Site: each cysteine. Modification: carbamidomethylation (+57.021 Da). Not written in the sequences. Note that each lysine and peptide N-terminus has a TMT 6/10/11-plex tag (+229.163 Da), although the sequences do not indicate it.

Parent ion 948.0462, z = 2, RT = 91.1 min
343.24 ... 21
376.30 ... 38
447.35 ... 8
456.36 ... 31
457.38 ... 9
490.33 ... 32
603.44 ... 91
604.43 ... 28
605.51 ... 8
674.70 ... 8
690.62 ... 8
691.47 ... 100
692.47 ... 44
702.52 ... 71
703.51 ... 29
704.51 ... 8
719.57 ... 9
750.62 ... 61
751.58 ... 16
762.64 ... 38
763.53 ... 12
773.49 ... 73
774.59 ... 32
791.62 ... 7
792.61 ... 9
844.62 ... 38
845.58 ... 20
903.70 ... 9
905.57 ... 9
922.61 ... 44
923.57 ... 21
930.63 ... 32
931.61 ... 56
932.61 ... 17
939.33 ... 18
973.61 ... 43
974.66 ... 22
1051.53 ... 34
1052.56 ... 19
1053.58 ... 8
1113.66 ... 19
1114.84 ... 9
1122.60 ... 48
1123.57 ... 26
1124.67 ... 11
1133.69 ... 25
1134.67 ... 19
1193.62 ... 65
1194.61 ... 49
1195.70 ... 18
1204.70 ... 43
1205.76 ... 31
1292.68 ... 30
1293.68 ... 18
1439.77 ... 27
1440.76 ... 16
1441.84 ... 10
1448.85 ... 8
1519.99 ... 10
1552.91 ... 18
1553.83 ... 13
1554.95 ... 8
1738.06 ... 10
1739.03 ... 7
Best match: ILFVAAECAPFAK
P(correct): 99%
Other contenders: none found
Modifications: only the fixed ones | Calculated mass: 1894.0792 Da | Error: -0.7 ppm | Intensity explained: 78% | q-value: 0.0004 | Measured neutral mass: 1894.078 Da | Residues whose order the peaks leave open: P10-F11
Peak assignments: 691.47 [y4], 603.44 [b3], 773.49 [b5], 702.52 [b4], 1193.62 [y9], 1194.61 [y9 M+1], 1122.60 [y8], 922.61 [y6], 692.47 [y4 M+1], 1204.70 [b9], 973.61 [b7], 844.62 [b6], 762.64 [y5], 376.30 [y1], 1051.53 [y7], 774.59 [b5 M+1], 456.36 [b2], 1205.76 [b9 M+1], 1292.68 [y10], 703.51 [b4 M+1], 604.43 [b3 M+1], 1439.77 [y11], 1123.57 [y8 M+1], 1133.69 [b8], 974.66 [b7 M+1], 343.24 [b1], 923.57 [y6 M+1], 845.58 [b6 M+1], 1052.56 [y7 M+1], 1134.67 [b8 M+1], 1552.91 [y12], 1293.68 [y10 M+1], 939.33 [prec-H2O^2], 1440.76 [y11 M+1], 1553.83 [y12 M+1], 763.53 [y5 M+1], 905.57 [y6-NH3], 457.38 [b2 M+1], 447.35 [y2], 1448.85 [b11], 674.70 [a4]

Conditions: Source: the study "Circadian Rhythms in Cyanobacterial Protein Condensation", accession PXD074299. Species of origin: Synechococcus elongatus PCC 7942 = FACHB-805. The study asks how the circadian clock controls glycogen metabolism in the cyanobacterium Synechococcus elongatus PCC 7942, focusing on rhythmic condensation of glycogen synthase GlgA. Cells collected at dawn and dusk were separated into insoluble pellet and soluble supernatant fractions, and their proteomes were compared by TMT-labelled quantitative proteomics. Conditions of this sample: strain: PCC 7942; time: dusk; extract: soluble supernatant fraction. The peptides result from digestion with trypsin. Acquisition details: instrument Orbitrap Fusion Lumos, fragmentation CID. MS2 resolution: low (0.5 m/z tolerance).